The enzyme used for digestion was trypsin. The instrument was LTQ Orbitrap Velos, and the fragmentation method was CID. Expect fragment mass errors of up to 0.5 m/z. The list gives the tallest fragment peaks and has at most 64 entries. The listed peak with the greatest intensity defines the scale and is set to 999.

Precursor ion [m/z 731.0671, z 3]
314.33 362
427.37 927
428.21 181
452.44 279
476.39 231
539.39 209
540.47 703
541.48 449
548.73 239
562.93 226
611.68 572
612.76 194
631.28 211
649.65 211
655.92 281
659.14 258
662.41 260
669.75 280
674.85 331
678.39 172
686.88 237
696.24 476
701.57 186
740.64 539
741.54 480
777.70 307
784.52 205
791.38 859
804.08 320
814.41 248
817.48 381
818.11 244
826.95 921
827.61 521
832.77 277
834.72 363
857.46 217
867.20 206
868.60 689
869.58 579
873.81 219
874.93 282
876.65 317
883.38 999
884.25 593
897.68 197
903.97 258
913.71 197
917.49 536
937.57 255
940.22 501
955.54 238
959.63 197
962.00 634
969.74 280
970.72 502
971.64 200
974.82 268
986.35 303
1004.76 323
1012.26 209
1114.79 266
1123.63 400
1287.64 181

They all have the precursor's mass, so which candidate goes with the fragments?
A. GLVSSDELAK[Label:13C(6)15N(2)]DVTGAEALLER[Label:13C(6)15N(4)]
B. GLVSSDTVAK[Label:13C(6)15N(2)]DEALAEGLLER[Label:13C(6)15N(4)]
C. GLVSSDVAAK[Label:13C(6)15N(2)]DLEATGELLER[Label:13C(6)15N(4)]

Choice A, GLVSSDELAK[Label:13C(6)15N(2)]DVTGAEALLER[Label:13C(6)15N(4)]. b and y ions matched: 14 for A, 7 for B and 9 for C.

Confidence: 99%
Explained peaks: y2 314.33, y3 427.37, y3 isotope 428.21, y4 540.47, y5 or b12++ 611.68, b13++ 662.41, y19+++ 674.85, y13++ 696.24, y6 740.64, b16++ 791.38, y8 868.60, y16++ 874.93, b18++ 883.38, y9 969.74, b11 1123.63